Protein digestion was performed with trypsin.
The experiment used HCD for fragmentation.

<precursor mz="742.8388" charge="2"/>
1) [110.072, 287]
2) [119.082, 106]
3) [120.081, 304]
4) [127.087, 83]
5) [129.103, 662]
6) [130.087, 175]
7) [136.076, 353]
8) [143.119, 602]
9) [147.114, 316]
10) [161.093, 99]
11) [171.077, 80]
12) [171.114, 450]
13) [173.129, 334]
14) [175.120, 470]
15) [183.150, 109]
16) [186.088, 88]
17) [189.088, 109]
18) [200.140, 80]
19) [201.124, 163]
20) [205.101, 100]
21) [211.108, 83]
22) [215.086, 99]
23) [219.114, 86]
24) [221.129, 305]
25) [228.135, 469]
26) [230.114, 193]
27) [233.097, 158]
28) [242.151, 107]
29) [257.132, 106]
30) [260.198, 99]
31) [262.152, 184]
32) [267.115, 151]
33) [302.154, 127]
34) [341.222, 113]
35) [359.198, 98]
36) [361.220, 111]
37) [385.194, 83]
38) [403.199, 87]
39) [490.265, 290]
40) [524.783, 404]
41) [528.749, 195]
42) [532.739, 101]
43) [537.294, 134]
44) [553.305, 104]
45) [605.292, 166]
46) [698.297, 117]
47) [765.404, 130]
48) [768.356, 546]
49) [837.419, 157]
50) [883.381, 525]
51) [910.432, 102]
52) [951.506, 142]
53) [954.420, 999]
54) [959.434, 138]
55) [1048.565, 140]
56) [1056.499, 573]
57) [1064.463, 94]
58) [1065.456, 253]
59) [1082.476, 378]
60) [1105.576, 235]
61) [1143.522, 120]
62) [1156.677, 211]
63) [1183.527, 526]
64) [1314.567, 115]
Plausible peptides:
  GLMTQADYDEVSR (99%)
Chemical formula: C61H97N17O24S | Monoisotopic mass: 1483.6613 Da | Error: +1.2 ppm | Share of listed intensity explained: 48% | Bond coverage: 11 of 12
Ion assignments:
immonium Y: 136.076
a2+: 143.119
b2+: 171.114
y1+: 175.120
int. MT-CO: 205.101
int. MT-H2O: 215.086
int. TQ: 230.114
int. MT: 233.097
y2+: 262.152
b3+: 302.154
y3+: 361.220
b4-H2O+: 385.194
b4+: 403.199
y4+: 490.265
y9-H2O++: 532.739
y5+: 605.292
y6+: 768.356
y7+: 883.381
y8+: 954.420
y9-H2O+: 1064.463
y9-NH3+: 1065.456
y9+: 1082.476
y10+: 1183.527
y11+: 1314.567